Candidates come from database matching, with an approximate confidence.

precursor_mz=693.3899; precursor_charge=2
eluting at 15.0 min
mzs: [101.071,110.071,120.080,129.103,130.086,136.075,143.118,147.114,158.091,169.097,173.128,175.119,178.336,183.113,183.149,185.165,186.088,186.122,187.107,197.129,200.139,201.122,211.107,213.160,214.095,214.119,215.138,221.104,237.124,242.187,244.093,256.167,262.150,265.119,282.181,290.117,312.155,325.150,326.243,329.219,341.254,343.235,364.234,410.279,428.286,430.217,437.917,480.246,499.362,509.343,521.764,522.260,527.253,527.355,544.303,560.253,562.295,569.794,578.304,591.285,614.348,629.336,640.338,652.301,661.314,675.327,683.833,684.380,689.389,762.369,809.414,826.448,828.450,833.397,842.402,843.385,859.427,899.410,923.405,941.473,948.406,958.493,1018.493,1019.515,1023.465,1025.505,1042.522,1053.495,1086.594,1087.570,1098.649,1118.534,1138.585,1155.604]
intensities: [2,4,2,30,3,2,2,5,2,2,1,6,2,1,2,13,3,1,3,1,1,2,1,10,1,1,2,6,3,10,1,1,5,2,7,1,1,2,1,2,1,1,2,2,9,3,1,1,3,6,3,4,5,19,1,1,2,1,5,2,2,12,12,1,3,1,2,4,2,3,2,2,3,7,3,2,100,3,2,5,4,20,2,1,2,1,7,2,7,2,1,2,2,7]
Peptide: VSLKVPAETQTGR
Confidence in the match: 99%
Molecular formula: C59H104N18O20
Monoisotopic mass: 1384.7674 Da
Matched intensity: 50%
Backbone bonds with an ion: 7 of 12
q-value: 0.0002
Protein match: Chaperone protein DnaJ (dnaJ, O34242)
Protein positions: 294-306
Neutral mass: 1384.765 Da
Order not fixed by the main ion series: V1-S2, A7-E8, T9-G12
Annotation: immonium Q (101.071), y1-NH3 (158.091), b2-H2O (169.097), int SL-CO (173.128), y1 (175.119), int SL-H2O (183.113), b2 (187.107), int VP (197.129), int SL (201.122), int LK (242.187), b3-H2O (282.181), int SLK (329.219), int LKV (341.254), b4-H2O (410.279), b4 (428.286), y8(2+) (430.217), a5 (499.362), b5-H2O (509.343), b5 (527.355), y5 (562.295), parent-H2O(2+) (684.380), y7 (762.369), y8-NH3 (842.402), y8 (859.427), y9-NH3 (941.473), y9 (958.493), y10 (1086.594)

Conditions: Taxonomy: Vibrio cholerae O1 biovar El Tor str. N16961. Sample details: strain: N16961; material: membrane fraction; fraction: gel band 10. The peptides result from digestion with trypsin. Data acquired on Orbitrap Fusion Lumos.